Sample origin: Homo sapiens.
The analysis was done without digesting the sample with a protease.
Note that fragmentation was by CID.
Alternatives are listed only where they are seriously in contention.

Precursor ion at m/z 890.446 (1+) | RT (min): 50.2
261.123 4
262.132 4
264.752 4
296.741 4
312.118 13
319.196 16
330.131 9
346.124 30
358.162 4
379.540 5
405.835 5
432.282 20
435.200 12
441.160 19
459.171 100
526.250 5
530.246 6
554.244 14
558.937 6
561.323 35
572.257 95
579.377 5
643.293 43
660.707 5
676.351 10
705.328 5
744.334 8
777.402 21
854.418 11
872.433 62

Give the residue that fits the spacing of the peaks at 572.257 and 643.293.
The residue matching the gap of 71.036 is alanine (A), residue mass 71.037.

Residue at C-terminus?
K, that is, lysine.

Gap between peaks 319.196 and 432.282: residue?
The separation is 113.086, consistent with leucine or isoleucine (L/I) at residue mass 113.084.

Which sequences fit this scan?
(+42.01)-ATDELATK
Posterior probability: 99%
Alternatives: nothing close

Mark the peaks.
* 319.20 = y3+
* 330.13 = b3+
* 346.12 = int TDE
* 358.16 = int DEL
* 432.28 = y4+
* 441.16 = b4-H2O+
* 459.17 = b4+
* 554.24 = b5-H2O+
* 561.32 = y5+
* 572.26 = b5+
* 643.29 = b6+
* 676.35 = y6+
* 744.33 = b7+
* 777.40 = y7+
* 872.43 = precursor-H2O+

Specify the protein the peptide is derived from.
EF-hand domain-containing protein D2 (EFHD2, Q96C19), residues 2 to 9.

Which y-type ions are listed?
y3, y4, y5, y6 and y7.